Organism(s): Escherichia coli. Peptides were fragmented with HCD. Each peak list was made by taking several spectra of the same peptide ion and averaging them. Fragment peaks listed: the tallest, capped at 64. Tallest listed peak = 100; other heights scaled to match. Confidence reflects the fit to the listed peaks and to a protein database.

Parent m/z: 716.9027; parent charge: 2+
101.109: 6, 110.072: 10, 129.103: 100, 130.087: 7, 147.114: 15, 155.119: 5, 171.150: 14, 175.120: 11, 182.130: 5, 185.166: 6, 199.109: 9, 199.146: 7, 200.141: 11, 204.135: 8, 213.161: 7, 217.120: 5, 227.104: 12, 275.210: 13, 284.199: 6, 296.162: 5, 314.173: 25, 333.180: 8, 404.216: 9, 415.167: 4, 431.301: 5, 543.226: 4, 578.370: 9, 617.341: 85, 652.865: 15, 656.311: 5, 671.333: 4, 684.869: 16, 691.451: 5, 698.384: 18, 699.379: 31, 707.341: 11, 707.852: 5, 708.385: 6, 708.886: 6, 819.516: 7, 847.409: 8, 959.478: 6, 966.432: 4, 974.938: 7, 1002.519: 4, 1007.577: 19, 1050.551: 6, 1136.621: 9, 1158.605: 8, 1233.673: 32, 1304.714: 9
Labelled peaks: 101.109 a1; 129.103 y1-H2O; 130.087 y1-NH3; 147.114 y1; 182.130 b2-H2O; 199.109 internal PE-CO; 200.141 b2; 227.104 internal PE; 275.210 y2; 415.167 internal PEGM; 431.301 y4; 543.226 internal PEGMQ; 578.370 y5; 617.341 y11++; 652.865 y12++; 656.311 internal PEGMQI; 691.451 y6; 819.516 y7; 1002.519 b9; 1007.577 y9; 1136.621 y10; 1158.605 b11; 1233.673 y11; 1304.714 y12
Peptide call: KAPEGMQIFGVKK (confidence 99%)
Modifications: none | Molecular formula: C65H109N17O17S | Organism: Escherichia coli